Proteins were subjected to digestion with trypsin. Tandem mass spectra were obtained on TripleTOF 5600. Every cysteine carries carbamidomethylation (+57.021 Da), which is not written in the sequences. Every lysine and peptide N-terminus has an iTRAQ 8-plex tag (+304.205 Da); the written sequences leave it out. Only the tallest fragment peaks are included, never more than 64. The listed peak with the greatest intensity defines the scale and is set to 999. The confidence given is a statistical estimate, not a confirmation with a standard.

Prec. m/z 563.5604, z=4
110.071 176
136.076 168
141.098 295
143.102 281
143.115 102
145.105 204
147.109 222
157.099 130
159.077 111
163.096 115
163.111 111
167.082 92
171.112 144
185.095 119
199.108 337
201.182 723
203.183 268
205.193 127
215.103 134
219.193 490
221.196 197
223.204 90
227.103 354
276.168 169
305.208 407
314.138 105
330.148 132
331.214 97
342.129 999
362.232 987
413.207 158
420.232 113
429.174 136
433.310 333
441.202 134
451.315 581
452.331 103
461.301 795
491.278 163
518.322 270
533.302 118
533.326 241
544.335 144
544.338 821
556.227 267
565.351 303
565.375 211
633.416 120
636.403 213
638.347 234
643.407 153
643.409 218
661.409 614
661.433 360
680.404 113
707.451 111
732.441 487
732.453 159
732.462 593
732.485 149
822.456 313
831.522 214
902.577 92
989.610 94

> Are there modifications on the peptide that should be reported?
Negative.

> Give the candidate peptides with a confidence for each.
GVTVAVASPEDVDAANK, 0.99

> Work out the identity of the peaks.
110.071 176 none
136.076 168 none
141.098 295 none
143.102 281 none
143.115 102 none
145.105 204 none
147.109 222 none
157.099 130 none
159.077 111 none
163.096 115 none
163.111 111 none
167.082 92 none
171.112 144 none
185.095 119 none
199.108 337 none
201.182 723 none
203.183 268 none
205.193 127 none
215.103 134 none
219.193 490 none
221.196 197 none
223.204 90 none
227.103 354 none
276.168 169 none
305.208 407 none
314.138 105 none
330.148 132 none
331.214 97 none
342.129 999 int. PED
362.232 987 b1
413.207 158 none
420.232 113 none
429.174 136 none
433.310 333 a2
441.202 134 none
451.315 581 y1
452.331 103 none
461.301 795 b2
491.278 163 none
518.322 270 none
533.302 118 none
533.326 241 none
544.335 144 none
544.338 821 b3-H2O
556.227 267 int. PEDVD
565.351 303 y2
565.375 211 none
633.416 120 none
636.403 213 y3
638.347 234 none
643.407 153 b4-H2O
643.409 218 none
661.409 614 b4
661.433 360 none
680.404 113 none
707.451 111 none
732.441 487 none
732.453 159 b5
732.462 593 none
732.485 149 none
822.456 313 y5
831.522 214 b6
902.577 92 b7
989.610 94 b8

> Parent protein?
Peptidase M16C associated domain-containing protein (Ahy_A09g044769, A0A445BKQ6), residues 1058 to 1074 (other genes whose proteins hold it: 1).